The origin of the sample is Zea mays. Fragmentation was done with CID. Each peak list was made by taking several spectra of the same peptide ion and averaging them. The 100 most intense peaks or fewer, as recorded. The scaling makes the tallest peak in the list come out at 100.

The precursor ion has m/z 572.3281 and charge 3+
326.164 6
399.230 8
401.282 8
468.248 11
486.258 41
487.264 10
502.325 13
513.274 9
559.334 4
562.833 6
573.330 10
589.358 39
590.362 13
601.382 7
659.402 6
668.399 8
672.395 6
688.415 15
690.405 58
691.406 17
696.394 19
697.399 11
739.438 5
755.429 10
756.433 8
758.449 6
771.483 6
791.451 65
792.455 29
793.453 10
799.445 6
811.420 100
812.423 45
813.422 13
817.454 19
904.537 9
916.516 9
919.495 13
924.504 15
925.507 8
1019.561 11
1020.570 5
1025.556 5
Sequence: RLESPLDITTSTIIR (near certain, 99%)
Modifications: none; Explained intensity: 82%
Labelled peaks: 326.164 int. PLD, 399.230 b3, 401.282 y3, 468.248 b4-H2O, 486.258 b4, 487.264 b4 isotope, 502.325 y4, 513.274 b9++, 589.358 y5, 590.362 y5 isotope, 668.399 a6, 672.395 y6-H2O, 690.405 y6, 691.406 y6 isotope, 696.394 b6, 697.399 b6 isotope, 791.451 y7, 792.455 y7 isotope, 793.453 y7 2nd isotope, 811.420 b7, 812.423 b7 isotope, 813.422 b7 2nd isotope, 904.537 y8, 924.504 b8, 925.507 b8 isotope, 1019.561 y9, 1020.570 y9 isotope, 1025.556 b9